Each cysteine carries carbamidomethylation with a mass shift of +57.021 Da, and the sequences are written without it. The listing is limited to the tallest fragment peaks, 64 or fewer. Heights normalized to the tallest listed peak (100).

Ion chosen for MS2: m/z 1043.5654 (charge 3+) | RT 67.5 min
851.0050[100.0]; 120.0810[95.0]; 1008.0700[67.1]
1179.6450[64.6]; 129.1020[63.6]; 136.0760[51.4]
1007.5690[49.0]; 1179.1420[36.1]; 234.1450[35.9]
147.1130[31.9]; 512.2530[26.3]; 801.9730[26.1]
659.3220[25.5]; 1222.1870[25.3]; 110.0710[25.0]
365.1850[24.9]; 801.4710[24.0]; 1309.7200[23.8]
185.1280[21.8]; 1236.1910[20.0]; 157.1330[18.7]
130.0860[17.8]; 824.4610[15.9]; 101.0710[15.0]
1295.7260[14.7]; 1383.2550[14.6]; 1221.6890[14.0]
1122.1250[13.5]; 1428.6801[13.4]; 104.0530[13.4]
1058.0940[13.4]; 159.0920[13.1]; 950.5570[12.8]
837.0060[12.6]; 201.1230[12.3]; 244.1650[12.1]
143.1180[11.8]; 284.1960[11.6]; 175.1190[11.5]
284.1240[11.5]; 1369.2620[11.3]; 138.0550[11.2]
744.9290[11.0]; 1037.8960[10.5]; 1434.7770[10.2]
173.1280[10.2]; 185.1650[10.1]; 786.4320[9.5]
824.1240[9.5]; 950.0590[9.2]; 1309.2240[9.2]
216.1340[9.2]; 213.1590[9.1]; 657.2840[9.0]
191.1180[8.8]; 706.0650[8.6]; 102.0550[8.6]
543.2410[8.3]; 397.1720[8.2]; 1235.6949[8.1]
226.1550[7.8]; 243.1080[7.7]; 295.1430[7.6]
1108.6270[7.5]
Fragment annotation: imm. Q (101.07), imm. M (104.05), imm. F (120.08), y_1-H2O (129.10), y_1-NH3 (130.09), y_1 (147.11), internal IV-CO (185.17), internal IV (213.16), y_2-H2O (216.13), y_2 (234.15), internal QN (243.11), internal FF (295.14), y_3 (365.19), y_4 (512.25), internal PTDTQ (543.24), internal PTDTQN (657.28), y_5 (659.32), b_12++ (744.93), b_13++ (801.47), b_13++ M+1 (801.97), b_14++ (851.01), b_16++ (950.06), b_16++ M+1 (950.56), b_17++ (1007.57), b_17++ M+1 (1008.07), parent-NH3+++ (1037.90), b_18++ (1058.09), b_19++ (1122.13), b_20++ (1179.14), b_20++ M+1 (1179.65), b_21++ (1235.69), b_21++ M+1 (1236.19), b_22++ (1309.22), b_22++ M+1 (1309.72), y_12 (1428.68)
Best hit: TIVRFNRPFLMIIVPTDTQNIFFMSK
Estimated probability: 0.99
Formula: C146H230N36O36S2
Intensity explained: 69%
Backbone bonds with an ion: 13 of 25
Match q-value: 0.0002
Protein's organism: Homo sapiens
Measured neutral mass: 3127.674 Da

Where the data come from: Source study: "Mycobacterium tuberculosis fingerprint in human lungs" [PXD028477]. Organisms in this study: Homo sapiens and Mycobacterium tuberculosis H37Rv. Sample details: material: exhaled breath condensate; extract: total protein, trypsin digest. Proteins were subjected to digestion with trypsin. The instrument in this experiment was Q Exactive HF-X.